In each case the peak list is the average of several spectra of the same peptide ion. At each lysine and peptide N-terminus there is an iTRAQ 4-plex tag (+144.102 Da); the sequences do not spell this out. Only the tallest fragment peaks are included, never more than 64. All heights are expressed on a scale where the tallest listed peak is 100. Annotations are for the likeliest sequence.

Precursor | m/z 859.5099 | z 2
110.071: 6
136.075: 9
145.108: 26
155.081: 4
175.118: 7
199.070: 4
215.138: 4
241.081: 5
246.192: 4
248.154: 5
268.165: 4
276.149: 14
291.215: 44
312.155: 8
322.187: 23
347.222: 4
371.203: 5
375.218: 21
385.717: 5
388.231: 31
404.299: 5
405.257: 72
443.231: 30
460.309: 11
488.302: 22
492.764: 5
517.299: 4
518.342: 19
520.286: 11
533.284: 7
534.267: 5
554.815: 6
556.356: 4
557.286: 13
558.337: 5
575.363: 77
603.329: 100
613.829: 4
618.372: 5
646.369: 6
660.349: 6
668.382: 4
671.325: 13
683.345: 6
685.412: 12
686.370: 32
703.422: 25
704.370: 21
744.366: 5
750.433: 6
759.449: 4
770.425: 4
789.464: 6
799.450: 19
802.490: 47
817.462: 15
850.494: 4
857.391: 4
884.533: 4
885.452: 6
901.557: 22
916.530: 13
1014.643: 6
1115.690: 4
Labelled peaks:
  291.215 y1 +K
  405.257 y2 +N
  518.342 y3 +L
  575.363 y4 +G
  703.422 y5 +Q
  802.490 y6 +V
  901.557 y7 +V
  1014.643 y8 +L
  1115.690 y9 +T
  276.149 b1 +M
  375.218 b2 +V
  488.302 b3 +L
  603.329 b4 +D
  704.370 b5 +T
  817.462 b6 +L
  916.530 b7 +V
  388.231 y2-NH3
  884.533 y7-NH3
  686.370 b5-H2O
  799.450 b6-H2O
  248.154 a1
  347.222 a2
  460.309 a3
  789.464 a6
  215.138 int TL
  145.108 intact tag
Best hit: MVLDTLVVQGLNK (prob. 99%)
PTMs: only the fixed ones | Chemical formula: C71[13C]6H136N18[15N]2O21S | Calculated monoisotopic mass: 1717.0052 Da | Explained intensity: 71% | Stretches of unproven order: none

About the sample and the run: In terms of species, the sample is from Plasmodium falciparum. Spectra were acquired by HCD fragmentation.